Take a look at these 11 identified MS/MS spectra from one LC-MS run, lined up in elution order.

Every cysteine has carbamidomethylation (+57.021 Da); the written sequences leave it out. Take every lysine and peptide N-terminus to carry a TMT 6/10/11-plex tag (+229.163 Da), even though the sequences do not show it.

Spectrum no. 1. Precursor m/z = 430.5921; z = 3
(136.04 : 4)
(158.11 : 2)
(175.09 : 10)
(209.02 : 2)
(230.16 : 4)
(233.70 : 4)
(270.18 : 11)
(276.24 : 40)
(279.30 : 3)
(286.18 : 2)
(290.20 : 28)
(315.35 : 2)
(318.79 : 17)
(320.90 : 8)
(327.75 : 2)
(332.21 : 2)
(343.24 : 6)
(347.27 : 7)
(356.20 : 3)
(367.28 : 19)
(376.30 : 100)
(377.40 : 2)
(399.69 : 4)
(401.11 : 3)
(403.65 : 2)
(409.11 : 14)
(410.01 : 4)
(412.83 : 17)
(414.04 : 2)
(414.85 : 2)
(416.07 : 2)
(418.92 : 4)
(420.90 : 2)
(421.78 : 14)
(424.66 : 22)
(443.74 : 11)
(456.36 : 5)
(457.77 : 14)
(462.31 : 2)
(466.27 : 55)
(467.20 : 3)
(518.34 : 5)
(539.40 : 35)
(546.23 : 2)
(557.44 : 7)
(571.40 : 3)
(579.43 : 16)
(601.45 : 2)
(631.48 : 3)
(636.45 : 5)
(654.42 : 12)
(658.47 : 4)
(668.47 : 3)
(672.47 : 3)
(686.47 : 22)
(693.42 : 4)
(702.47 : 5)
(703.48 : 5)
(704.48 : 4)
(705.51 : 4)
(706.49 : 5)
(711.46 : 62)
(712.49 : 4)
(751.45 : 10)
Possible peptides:
1. HVIGDYK 99%
Formula: C54[13C]8H98N12[15N]2O15
Monoisotopic mass: 1288.7545 Da
Measured neutral mass: 1288.754 Da
Ions assigned:
  136.04 Imm-Y
  270.18 y2^2
  290.20 b3^2
  318.79 b4^2
  356.20 y4^2
  367.28 b1
  376.30 y1
  377.40 y1 isotope
  412.83 y5^2
  424.66 precursor-H2O^3
  457.77 b6^2
  462.31 y6^2
  466.27 b2
  467.20 b2 isotope
  539.40 y2
  579.43 b3
  636.45 b4
  654.42 y3
  711.46 y4
  712.49 y4 isotope
  751.45 b5

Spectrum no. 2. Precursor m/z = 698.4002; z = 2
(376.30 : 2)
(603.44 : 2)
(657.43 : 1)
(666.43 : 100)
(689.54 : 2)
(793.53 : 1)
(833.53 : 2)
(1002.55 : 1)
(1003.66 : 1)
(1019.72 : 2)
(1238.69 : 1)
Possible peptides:
1. M[+15.9949]SVTEGGIK 90%
Formula: C54[13C]8H108N12[15N]2O19S
Monoisotopic mass: 1394.7845 Da
Measured neutral mass: 1394.786 Da
Ions assigned:
  376.30 y1
  603.44 y4
  689.54 precursor-H2O^2
  833.53 y6

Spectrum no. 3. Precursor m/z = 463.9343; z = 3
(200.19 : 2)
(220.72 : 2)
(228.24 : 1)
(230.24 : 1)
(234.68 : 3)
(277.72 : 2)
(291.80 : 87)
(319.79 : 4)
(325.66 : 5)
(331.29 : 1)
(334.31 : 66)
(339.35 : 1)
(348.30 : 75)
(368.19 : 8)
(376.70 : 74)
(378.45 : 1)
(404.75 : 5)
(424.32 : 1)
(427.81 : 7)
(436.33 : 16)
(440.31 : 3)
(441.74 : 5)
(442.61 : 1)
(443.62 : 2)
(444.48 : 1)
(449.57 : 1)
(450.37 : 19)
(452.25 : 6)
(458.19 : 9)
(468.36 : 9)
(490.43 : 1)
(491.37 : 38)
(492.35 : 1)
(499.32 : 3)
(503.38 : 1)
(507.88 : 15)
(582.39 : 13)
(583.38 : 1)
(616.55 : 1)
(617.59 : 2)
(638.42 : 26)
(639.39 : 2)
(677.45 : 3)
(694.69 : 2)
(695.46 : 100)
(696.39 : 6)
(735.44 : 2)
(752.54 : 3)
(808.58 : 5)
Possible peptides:
1. THNIGFDK 99%
Formula: C57[13C]8H102N14[15N]2O17
Monoisotopic mass: 1388.7818 Da
Measured neutral mass: 1388.781 Da
Ions assigned:
  234.68 b2^2
  291.80 b3^2
  319.79 y3^2
  348.30 y4^2 or b4^2
  376.70 b5^2
  404.75 y5^2
  440.31 a2
  450.37 b2-H2O or b6^2
  458.19 precursor-H2O^3
  468.36 b2
  491.37 y2
  492.35 y2 isotope
  507.88 b7^2
  582.39 b3
  583.38 b3 isotope
  638.42 y3
  639.39 y3 isotope
  695.46 y4 or b4
  752.54 b5
  808.58 y5

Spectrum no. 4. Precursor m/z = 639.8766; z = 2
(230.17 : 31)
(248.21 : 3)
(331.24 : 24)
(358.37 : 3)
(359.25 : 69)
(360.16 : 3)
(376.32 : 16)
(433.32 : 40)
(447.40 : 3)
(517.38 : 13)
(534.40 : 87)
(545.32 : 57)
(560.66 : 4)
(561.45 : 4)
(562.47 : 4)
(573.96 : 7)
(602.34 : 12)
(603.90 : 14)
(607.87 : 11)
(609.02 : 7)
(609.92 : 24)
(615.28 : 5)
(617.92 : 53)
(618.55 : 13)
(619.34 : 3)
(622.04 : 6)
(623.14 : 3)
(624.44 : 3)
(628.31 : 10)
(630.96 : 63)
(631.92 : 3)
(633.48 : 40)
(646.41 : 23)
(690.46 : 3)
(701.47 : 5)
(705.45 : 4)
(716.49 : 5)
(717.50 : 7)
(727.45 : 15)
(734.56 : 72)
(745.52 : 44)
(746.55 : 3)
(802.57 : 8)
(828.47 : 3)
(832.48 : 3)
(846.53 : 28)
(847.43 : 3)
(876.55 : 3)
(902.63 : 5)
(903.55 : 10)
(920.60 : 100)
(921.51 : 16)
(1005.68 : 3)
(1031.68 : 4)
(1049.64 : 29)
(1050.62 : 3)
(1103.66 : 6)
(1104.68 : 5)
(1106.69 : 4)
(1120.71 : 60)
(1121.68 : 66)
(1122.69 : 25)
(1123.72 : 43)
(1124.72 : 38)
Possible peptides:
1. EWTVTGK 99%
Formula: C53[13C]8H97N11[15N]2O16
Monoisotopic mass: 1277.7385 Da
Measured neutral mass: 1277.739 Da
Ions assigned:
  331.24 a1
  358.37 y1-H2O
  359.25 b1
  360.16 b1 isotope
  376.32 y1
  433.32 y2
  517.38 a2 or y3-NH3
  534.40 y3
  545.32 b2
  618.55 a3
  628.31 b3-H2O
  630.96 precursor-H2O^2
  633.48 y4
  646.41 b3
  716.49 y5-H2O
  727.45 b4-H2O
  734.56 y5
  745.52 b4
  746.55 b4 isotope
  828.47 b5-H2O
  846.53 b5
  847.43 b5 isotope
  902.63 y6-H2O
  903.55 b6
  920.60 y6
  921.51 y6 isotope

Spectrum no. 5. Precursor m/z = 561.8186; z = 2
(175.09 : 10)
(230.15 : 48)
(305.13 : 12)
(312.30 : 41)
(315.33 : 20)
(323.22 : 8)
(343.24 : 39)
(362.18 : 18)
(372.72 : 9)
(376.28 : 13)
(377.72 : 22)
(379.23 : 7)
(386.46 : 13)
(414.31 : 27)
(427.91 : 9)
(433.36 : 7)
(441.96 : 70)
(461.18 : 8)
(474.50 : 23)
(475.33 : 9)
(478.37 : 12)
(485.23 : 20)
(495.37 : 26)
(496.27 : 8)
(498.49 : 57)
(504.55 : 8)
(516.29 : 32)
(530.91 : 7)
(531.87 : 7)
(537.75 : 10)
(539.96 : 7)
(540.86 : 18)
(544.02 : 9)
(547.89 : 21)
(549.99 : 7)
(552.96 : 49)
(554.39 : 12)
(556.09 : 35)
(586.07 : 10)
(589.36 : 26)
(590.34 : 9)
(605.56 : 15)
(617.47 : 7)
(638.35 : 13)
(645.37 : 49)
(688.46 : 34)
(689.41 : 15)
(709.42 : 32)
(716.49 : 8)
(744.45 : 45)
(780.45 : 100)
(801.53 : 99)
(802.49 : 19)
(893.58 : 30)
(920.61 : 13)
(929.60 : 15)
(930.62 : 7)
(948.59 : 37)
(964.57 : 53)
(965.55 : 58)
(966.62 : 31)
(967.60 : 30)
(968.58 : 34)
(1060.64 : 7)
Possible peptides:
1. LAACVGFR 99%
Formula: C47[13C]4H84N13[15N]O12S
Monoisotopic mass: 1121.6218 Da
Measured neutral mass: 1121.623 Da
Ions assigned:
  175.09 y1
  305.13 y2-NH3
  315.33 a1
  343.24 b1
  362.18 y3-NH3
  379.23 y3
  386.46 a2
  414.31 b2
  478.37 y4
  485.23 b3
  552.96 precursor-H2O^2
  617.47 a4
  638.35 y5
  645.37 b4
  709.42 y6
  716.49 a5
  744.45 b5
  780.45 y7
  801.53 b6
  802.49 b6 isotope
  920.61 a7
  948.59 b7

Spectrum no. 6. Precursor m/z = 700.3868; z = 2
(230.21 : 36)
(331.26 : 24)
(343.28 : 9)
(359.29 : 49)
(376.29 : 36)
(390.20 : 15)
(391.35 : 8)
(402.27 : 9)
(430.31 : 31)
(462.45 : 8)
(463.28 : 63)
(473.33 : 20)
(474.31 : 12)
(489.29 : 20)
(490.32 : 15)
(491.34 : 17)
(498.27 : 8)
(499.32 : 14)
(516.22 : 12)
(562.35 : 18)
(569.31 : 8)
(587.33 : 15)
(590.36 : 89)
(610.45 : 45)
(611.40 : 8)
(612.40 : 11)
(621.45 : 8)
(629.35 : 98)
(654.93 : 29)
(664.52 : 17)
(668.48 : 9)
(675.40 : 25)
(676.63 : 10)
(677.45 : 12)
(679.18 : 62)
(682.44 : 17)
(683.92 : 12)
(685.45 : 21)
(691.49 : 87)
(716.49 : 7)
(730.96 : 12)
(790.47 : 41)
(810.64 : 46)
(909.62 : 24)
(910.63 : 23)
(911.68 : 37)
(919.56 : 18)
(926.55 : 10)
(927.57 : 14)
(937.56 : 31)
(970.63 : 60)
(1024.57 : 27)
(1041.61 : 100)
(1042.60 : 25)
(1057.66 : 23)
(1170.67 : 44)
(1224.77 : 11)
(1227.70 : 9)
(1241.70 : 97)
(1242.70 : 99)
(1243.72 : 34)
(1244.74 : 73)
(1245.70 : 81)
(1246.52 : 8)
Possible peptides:
1. EACLSFSK 99%
Formula: C56[13C]8H104N12[15N]2O18S
Monoisotopic mass: 1398.7583 Da
Measured neutral mass: 1398.759 Da
Ions assigned:
  331.26 a1
  359.29 b1
  376.29 y1
  402.27 a2
  430.31 b2
  463.28 y2
  562.35 a3
  590.36 b3
  610.45 y3
  611.40 y3 isotope
  675.40 a4
  685.45 b4-H2O
  691.49 precursor-H2O^2
  790.47 b5
  810.64 y5
  919.56 b6-H2O
  937.56 b6
  970.63 y6
  1024.57 b7
  1041.61 y7
  1042.60 y7 isotope

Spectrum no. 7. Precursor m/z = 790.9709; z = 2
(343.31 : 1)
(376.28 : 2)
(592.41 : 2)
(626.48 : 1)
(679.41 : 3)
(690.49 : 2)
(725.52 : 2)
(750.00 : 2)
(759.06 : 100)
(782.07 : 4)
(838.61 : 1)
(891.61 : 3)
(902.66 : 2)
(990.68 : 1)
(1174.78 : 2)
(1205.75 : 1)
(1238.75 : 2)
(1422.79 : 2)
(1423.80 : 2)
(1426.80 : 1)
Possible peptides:
1. LTM[+15.9949]VVLSSEK 90%
Formula: C64[13C]8H127N13[15N]2O21S
Monoisotopic mass: 1579.9261 Da
Measured neutral mass: 1579.927 Da
Ions assigned:
  343.31 b1
  376.28 y1
  592.41 y3
  679.41 y4
  690.49 b4
  782.07 precursor-H2O^2
  891.61 y6
  902.66 b6
  1205.75 b9
  1238.75 y9

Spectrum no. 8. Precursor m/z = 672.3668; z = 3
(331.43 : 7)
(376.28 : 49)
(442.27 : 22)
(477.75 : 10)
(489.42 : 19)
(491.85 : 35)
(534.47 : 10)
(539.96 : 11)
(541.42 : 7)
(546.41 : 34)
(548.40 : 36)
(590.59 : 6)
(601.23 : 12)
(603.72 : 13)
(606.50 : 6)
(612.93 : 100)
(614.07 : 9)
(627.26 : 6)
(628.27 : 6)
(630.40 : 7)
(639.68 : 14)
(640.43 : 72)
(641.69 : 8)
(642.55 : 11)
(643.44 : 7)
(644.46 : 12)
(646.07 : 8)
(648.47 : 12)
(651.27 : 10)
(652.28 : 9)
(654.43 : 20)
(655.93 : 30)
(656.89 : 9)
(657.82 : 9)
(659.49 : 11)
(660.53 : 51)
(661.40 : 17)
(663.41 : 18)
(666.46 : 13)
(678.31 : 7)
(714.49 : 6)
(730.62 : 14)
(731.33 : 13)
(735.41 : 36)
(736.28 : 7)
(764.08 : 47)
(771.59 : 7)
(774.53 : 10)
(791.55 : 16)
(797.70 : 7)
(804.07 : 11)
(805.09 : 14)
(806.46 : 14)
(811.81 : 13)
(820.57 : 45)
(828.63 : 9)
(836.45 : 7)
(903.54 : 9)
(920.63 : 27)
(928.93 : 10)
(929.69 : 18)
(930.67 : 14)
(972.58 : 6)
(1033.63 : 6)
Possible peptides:
1. NWHTDVIEMNGIK 99%
Formula: C84[13C]8H145N21[15N]2O25S
Monoisotopic mass: 2014.0712 Da
Measured neutral mass: 2014.079 Da
Ions assigned:
  376.28 y1
  442.27 b5^2
  489.42 y2
  491.85 b6^2
  546.41 y3
  548.40 b7^2
  612.93 b8^2
  660.53 y4
  661.40 y4 isotope
  678.31 b9^2
  735.41 b10^2
  764.08 b11^2
  774.53 y5-NH3
  791.55 y5
  820.57 b12^2
  836.45 y12^2
  903.54 y6-NH3
  920.63 y6
  1033.63 y7

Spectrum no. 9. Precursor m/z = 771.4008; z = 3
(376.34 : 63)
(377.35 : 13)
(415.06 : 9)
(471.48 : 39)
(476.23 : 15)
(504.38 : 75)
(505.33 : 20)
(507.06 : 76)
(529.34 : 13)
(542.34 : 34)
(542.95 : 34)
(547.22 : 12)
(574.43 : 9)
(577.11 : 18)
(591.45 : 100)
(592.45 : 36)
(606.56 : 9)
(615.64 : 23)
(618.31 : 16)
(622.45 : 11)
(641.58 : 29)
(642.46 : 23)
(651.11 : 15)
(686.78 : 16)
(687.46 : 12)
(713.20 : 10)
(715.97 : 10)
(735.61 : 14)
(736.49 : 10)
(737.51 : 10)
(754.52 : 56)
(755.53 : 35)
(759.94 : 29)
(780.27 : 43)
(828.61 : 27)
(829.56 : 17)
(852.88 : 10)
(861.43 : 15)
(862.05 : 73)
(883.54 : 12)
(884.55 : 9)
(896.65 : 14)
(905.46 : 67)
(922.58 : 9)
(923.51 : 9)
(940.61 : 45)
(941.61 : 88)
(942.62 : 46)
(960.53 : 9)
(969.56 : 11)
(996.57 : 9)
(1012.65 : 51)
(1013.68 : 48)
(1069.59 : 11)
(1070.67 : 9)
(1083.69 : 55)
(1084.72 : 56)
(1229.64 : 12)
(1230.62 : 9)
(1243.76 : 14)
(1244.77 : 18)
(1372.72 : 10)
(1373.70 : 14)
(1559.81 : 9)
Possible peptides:
1. AVELEGLAACEGEYSQK 99%
Formula: C94[13C]8H164N22[15N]2O34S
Monoisotopic mass: 2311.1772 Da
Measured neutral mass: 2311.181 Da
Ions assigned:
  376.34 y1
  377.35 y1 isotope
  504.38 y2
  505.33 y2 isotope
  507.06 b8^2
  529.34 b3
  542.34 b9^2
  574.43 y3-NH3
  591.45 y3
  592.45 y3 isotope
  606.56 y8-H2O^2
  615.64 y8^2
  622.45 b10^2
  651.11 y9^2
  686.78 b11^2 or y10^2
  754.52 y4
  755.53 y4 isotope
  780.27 b13^2
  828.61 b6
  829.56 b6 isotope
  861.43 b14^2
  883.54 y5
  922.58 y6-H2O
  923.51 y6-NH3 or b7-H2O
  940.61 y6
  941.61 b7
  942.62 b7 isotope
  1012.65 b8
  1069.59 y7
  1070.67 y7 isotope
  1083.69 b9
  1229.64 y8
  1230.62 y8 isotope
  1243.76 b10
  1372.72 b11

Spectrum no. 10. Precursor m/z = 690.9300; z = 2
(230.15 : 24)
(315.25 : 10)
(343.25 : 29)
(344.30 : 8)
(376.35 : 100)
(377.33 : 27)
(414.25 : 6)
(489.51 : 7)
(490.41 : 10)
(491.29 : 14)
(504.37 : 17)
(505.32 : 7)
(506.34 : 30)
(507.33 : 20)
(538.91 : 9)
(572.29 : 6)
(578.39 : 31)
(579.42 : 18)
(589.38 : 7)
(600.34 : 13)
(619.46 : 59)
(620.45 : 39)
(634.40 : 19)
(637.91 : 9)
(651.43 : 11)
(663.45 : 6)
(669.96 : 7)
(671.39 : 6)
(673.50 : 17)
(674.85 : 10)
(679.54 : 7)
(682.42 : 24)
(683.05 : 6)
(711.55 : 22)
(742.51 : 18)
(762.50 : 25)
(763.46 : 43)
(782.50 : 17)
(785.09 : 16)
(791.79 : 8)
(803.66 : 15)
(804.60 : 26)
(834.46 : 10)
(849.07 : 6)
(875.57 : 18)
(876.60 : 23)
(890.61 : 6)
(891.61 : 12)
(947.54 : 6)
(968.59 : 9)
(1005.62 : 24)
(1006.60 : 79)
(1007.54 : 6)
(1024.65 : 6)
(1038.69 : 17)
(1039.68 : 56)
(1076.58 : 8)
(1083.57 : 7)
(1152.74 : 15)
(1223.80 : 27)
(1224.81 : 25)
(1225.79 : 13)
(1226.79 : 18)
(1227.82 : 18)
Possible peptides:
1. LYLALSDK 99%
Formula: C59[13C]8H111N11[15N]2O17
Monoisotopic mass: 1379.8430 Da
Measured neutral mass: 1379.845 Da
Ions assigned:
  315.25 a1
  343.25 b1
  376.35 y1
  377.33 y1 isotope
  491.29 y2
  506.34 b2
  578.39 y3
  619.46 b3
  762.50 y5
  803.66 b5
  875.57 y6
  890.61 b6
  1005.62 b7
  1038.69 y7

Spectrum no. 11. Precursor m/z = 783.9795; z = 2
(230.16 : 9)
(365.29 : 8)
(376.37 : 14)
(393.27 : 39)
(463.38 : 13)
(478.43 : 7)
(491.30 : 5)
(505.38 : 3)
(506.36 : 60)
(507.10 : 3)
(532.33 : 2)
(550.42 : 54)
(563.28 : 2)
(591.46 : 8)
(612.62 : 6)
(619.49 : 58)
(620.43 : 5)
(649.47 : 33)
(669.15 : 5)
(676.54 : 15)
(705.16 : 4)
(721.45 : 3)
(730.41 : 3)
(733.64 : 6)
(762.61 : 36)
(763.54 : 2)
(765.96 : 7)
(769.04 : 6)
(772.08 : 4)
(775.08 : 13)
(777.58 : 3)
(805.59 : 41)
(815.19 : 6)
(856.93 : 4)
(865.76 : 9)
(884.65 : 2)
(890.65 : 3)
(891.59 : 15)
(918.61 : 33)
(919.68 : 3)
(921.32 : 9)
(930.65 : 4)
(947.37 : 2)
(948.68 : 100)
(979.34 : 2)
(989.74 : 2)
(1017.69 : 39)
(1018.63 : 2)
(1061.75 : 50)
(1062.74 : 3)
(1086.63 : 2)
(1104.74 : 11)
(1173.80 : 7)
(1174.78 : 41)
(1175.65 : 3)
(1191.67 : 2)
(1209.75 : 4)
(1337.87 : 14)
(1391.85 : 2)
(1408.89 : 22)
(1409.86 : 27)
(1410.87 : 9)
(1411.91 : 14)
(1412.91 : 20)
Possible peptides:
1. YLIGELVSSK 99%
Formula: C67[13C]8H125N13[15N]2O20
Monoisotopic mass: 1565.9434 Da
Measured neutral mass: 1565.944 Da
Ions assigned:
  365.29 a1
  376.37 y1
  393.27 b1
  463.38 y2
  478.43 a2
  506.36 b2
  532.33 y3-H2O
  550.42 y3
  591.46 a3
  619.49 b3
  620.43 b3 isotope
  649.47 y4
  676.54 b4
  762.61 y5
  763.54 y5 isotope
  775.08 precursor-H2O^2
  777.58 a5
  805.59 b5
  890.65 a6
  891.59 y6
  918.61 b6
  919.68 b6 isotope
  930.65 y7-H2O
  948.68 y7
  989.74 a7
  1017.69 b7
  1018.63 b7 isotope
  1061.75 y8
  1062.74 y8 isotope
  1086.63 b8-H2O
  1104.74 b8
  1173.80 b9-H2O
  1174.78 y9
  1175.65 y9 isotope
  1191.67 b9

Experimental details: Sample source (organism): Homo sapiens. Experimental condition: run type: fraction series; strain: Jurkat; material: cells; health: T-cell acute lymphoblastic leukemia cell line; time: 4 hours; tmt channels: vehicle (DMSO) x3, ALV1 1 µM, ALV2 1 µM; fraction: 15. Proteolysis was carried out with trypsin. Peptides were fragmented with CID and the spectra were recorded on Orbitrap Fusion Lumos. Fragment m/z values are accurate only to about 0.5.